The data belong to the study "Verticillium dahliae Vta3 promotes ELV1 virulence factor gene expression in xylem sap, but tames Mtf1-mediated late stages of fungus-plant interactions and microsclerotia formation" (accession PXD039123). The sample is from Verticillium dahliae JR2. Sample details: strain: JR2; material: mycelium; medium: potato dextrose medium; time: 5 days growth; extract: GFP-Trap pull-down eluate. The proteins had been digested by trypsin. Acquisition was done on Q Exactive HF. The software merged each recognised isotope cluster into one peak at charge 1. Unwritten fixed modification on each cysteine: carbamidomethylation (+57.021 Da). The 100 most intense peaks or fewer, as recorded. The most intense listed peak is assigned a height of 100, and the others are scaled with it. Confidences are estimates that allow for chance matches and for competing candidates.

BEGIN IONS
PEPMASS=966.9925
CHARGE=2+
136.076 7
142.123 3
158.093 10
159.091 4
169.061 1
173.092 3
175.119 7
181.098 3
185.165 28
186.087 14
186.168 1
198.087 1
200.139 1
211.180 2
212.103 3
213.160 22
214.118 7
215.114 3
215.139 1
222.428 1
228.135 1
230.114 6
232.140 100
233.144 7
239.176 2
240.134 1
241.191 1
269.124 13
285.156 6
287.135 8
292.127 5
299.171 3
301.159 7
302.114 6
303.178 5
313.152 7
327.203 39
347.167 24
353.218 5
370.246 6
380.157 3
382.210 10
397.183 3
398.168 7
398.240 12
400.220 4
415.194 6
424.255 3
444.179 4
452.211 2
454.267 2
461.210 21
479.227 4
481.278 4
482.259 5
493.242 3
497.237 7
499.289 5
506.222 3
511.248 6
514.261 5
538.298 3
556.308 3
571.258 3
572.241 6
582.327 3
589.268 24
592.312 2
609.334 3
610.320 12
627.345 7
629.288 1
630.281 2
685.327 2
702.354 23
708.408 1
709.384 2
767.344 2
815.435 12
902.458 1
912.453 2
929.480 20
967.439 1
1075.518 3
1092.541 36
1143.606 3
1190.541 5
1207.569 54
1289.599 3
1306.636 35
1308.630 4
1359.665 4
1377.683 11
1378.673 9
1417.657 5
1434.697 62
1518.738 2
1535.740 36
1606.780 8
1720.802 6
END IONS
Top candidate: LVNATGAVDYNLLQNN[Deamidated]GR, almost certain
Chemical formula: C82H133N25O29; Monoisotopic mass: 1931.9701 Da; Mass error: +0.2 ppm; Backbone bonds with an ion: 16 of 17; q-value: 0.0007; Protein match: Adenosine 5'-monophosphoramidase HNT1 (BJF96_g9035, A0A2J8F976); Location: 71-88; Protein's organism: Verticillium dahliae
Fragment matches:
mz,ion
136.08,imm. Y
158.09,y1-NH3
173.09,internal AT
175.12,y1
185.17,a2
186.09,internal NA
186.17,a2 13C
200.14,internal NL-CO
212.10,internal ATG-H2O
213.16,b2
214.12,internal VN
215.11,y2-NH3
228.14,internal NL
230.11,internal ATG
232.14,y2
233.14,y2 13C
269.12,internal NAT-H2O
285.16,internal VNA
287.14,internal NAT
327.20,b3
347.17,y3
370.25,a4
398.24,b4
444.18,y4-NH3
461.21,y4
481.28,b5-H2O
482.26,b5-NH3
499.29,b5
506.22,internal DYNL
538.30,b6-H2O
556.31,b6
572.24,y5-NH3
589.27,y5
609.33,b7-H2O
610.32,b7-NH3
627.35,b7
685.33,y6-NH3
702.35,y6
708.41,b8-H2O
709.38,b8-NH3
815.44,y7
912.45,y8-NH3
929.48,y8
1075.52,y9-NH3
1092.54,y9
1190.54,y10-NH3
1207.57,y10
1289.60,y11-NH3
1306.64,y11
1359.67,y12-H2O
1377.68,y12
1417.66,y13-NH3
1434.70,y13
1535.74,y14
1606.78,y15